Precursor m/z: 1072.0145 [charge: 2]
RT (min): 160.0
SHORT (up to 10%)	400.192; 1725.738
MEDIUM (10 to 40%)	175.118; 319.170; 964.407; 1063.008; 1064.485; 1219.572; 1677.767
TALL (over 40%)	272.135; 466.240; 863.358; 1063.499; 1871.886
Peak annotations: {"y1 +R": 175.118, "y3 +QY": 466.240, "y15": 1871.886, "b2 +RD": 272.135, "b14": 1677.767, "precursor-H2O++": 1063.008, "precursor-NH3++": 1063.499}
Best candidate: RDPELYAQLSNFQDQYR (confidence 0.60)

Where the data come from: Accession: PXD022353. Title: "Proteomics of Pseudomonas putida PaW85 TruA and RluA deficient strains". The sample comes from Pseudomonas putida KT2440. The sample: strain: PaW85 (KT2440 isogenic); material: whole cells; genotype: wild type; medium: M9 glucose + casamino acids; time: mid-log phase. Proteins were digested with trypsin. Recorded on LTQ Orbitrap XL.